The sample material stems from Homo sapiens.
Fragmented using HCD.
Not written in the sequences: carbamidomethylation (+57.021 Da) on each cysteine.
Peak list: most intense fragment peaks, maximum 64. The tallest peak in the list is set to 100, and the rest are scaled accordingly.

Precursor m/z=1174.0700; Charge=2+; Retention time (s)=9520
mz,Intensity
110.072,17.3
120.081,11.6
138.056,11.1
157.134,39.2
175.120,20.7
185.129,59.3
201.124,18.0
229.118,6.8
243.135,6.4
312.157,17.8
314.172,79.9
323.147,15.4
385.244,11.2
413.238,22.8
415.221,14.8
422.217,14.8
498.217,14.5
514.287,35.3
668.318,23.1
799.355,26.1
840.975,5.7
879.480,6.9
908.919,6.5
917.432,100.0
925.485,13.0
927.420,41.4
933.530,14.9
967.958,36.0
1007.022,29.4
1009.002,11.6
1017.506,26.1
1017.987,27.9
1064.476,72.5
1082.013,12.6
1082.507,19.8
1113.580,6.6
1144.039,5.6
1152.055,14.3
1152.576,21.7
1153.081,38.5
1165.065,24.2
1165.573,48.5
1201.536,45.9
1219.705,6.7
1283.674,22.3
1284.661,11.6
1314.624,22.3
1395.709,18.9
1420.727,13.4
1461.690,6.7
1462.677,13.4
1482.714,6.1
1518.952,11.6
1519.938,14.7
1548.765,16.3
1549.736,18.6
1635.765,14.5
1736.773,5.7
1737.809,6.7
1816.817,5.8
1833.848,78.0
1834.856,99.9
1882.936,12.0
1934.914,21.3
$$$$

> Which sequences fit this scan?
1. ALEVTPTSSFLHHQMGLCYR: 99%

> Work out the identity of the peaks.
{"175.120": "y1", "498.217": "y3", "668.318": "y5", "799.355": "y6", "927.420": "y7", "1064.476": "y8", "1201.536": "y9", "1314.624": "y10", "1461.690": "y11", "1635.765": "y13", "1833.848": "y15", "917.432": "y15(2+)", "1934.914": "y16", "967.958": "y16(2+)", "1017.506": "y17(2+)", "1082.013": "y18(2+)", "185.129": "b2", "314.172": "b3", "413.238": "b4", "514.287": "b5", "1283.674": "b12", "1420.727": "b13", "1548.765": "b14", "1816.817": "y15-NH3", "908.919": "y15-NH3(2+)", "157.134": "a2", "385.244": "a4", "1165.065": "precursor-H2O(2+)", "1165.573": "precursor-NH3(2+)", "201.124": "VT internal", "229.118": "EV internal", "243.135": "LE internal", "110.072": "immonium H", "120.081": "immonium F", "1082.507": "y18(2+) isotope", "1834.856": "y15 isotope"}